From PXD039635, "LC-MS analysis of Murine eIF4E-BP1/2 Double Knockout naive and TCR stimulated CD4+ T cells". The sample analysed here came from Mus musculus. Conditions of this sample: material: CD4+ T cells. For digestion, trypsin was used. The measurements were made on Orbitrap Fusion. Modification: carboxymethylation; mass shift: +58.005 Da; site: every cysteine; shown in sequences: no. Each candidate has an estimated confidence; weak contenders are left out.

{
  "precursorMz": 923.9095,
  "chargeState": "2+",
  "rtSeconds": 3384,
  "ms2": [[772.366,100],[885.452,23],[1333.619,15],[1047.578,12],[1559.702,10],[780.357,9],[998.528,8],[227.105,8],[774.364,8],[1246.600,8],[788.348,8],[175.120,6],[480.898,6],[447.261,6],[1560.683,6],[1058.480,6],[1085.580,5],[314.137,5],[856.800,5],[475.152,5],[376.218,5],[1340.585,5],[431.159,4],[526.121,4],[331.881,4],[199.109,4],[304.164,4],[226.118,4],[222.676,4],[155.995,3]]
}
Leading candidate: DATPESCSLLPQNEER [0.90]
Modified residues: only the fixed ones | Formula: C74H119N21O32S | Error: -0.3 ppm | Cleavages seen: 9 of 15 | Neutral mass: 1845.804 Da | Order not shown by the fragments: D1-T3, P4-E5, P11-E14
Explained peaks:
y1+ 175.120
internal-TP 199.109
internal-PQ 226.118
internal-PE 227.105
y2+ 304.164
internal-PES 314.137
internal-PESC 475.152
y6+ 772.366
y13++ 780.357
y7+ 885.452
y8+ 998.528
y9+ 1085.580
y10+ 1246.600
y11+ 1333.619
y13+ 1559.702